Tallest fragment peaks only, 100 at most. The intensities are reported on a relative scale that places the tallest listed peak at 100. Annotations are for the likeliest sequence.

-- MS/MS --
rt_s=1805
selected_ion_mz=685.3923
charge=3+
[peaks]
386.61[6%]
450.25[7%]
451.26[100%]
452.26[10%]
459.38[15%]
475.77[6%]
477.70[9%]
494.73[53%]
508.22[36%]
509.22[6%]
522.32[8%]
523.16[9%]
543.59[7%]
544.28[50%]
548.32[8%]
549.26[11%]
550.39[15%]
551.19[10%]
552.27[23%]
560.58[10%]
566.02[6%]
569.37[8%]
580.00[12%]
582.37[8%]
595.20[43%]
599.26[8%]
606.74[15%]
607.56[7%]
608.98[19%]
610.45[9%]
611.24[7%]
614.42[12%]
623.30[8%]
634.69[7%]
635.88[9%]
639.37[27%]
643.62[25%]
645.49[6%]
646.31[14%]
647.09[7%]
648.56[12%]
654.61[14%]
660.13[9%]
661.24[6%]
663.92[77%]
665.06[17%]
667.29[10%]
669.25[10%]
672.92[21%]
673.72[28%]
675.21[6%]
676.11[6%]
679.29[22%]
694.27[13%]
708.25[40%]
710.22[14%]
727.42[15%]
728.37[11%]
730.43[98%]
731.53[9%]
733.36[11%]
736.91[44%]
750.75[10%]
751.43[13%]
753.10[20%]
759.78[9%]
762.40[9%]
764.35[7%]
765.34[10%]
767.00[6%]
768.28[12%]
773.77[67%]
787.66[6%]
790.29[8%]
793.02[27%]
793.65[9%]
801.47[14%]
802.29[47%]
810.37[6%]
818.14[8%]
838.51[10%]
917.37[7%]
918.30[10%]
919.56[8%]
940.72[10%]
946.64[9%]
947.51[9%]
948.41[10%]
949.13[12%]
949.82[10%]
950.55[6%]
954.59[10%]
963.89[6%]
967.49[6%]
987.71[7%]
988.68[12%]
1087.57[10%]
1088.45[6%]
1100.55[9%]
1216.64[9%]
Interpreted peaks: 451.26 y1; 508.22 y2; 595.20 y3; 838.51 y5; 967.49 y6; 569.37 y8²⁺; 675.21 y10²⁺; 768.28 y12²⁺; 917.37 b6; 494.73 b7²⁺; 1087.57 b8; 544.28 b8²⁺; 1216.64 b9; 608.98 b9²⁺; 730.43 b11²⁺; 773.77 b12²⁺; 802.29 b13²⁺; 452.26 y1 isotope; 509.22 y2 isotope; 1088.45 b8 isotope
Peptide candidates:
1. (itraq8)-ITADLVAVENESGK(itraq8) 0.99
PTMs: an iTRAQ 8-plex tag on the N-terminus and an iTRAQ 8-plex tag on K14
Mass error: +1.7 ppm
Intensity explained: 37%
Cleavages seen: 9 of 13
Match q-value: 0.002
Protein: Phosphatidylinositol transfer protein PDR16 (PDR16, P53860)
Organism: Saccharomyces cerevisiae
Observed mass: 2053.155 Da

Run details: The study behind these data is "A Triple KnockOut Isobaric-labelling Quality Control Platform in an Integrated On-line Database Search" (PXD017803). Sample source (organism): Saccharomyces cerevisiae. Proteolytic enzyme: trypsin. The fragments were produced by CID. Fragment tolerance: 0.5 m/z.